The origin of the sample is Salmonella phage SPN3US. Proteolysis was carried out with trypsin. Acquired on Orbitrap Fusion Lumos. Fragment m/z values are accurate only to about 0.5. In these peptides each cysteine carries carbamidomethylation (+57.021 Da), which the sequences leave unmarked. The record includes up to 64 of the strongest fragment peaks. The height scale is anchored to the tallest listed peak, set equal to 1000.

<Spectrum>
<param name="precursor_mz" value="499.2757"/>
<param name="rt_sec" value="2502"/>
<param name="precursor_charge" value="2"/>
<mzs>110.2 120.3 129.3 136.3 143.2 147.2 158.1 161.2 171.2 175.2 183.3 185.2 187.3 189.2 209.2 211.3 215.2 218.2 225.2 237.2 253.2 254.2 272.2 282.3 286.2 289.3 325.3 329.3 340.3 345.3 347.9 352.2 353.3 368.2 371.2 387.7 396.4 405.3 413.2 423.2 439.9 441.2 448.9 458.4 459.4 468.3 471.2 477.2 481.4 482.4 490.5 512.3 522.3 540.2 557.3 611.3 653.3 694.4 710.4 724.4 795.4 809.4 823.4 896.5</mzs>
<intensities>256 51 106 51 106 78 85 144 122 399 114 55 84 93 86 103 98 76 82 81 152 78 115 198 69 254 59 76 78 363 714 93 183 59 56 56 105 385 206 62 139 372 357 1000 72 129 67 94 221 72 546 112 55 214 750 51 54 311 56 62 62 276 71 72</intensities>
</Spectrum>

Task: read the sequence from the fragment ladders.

For the precursor at m/z 499.2757 in charge state 2+, the neutral mass is 996.537 Da.

y series, C-terminal end first, starting from the mass of water plus a proton (19.018):
y1 175.2: +156.2 = R
y3 345.3: +170.1 = a gap, perhaps A + V, or G + L/I
y4 458.4: +113.1 = L/I
y5 557.3: +98.9 = V
y6 694.4: +137.1 = H
y7 809.4: +115.0 = D
y8 896.5: +87.1 = S
Whole peptide (MH+) minus the last y ion: 101.0 = T

b-ion series, N-terminus onward, starting at 1.007 (a proton):
b2 189.2: +188.2 = a gap, perhaps G + M, or S + T
b4 441.2: +252.0 = a gap, perhaps D + H
b5 540.2: +99.0 = V
b6 653.3: +113.1 = L/I
b7 710.4: +57.1 = G
b8 823.4: +113.0 = L/I
Mass difference, last b ion to MH+ minus H2O: 156.1 = R

The spectrum matches TSDHVLGIR, whose calculated mass is 996.535 Da. Caveat: nothing in these steps tells L from I.

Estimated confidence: 99%
Ion assignments:
ion	m/z
imm(H)	110.2
y1-NH3	158.1
a2	161.2
b2-H2O	171.2
y1	175.2
b2	189.2
b3-H2O	286.2
y3	345.3
y6²⁺	347.9
y7²⁺	405.3
a4	413.2
b4-H2O	423.2
b4	441.2
y8²⁺	448.9
y4	458.4
y4 M+1	459.4
prec-H2O²⁺	490.5
a5	512.3
b5-H2O	522.3
b5	540.2
y5	557.3
b6	653.3
y6	694.4
b7	710.4
a8	795.4
y7	809.4
b8	823.4
y8	896.5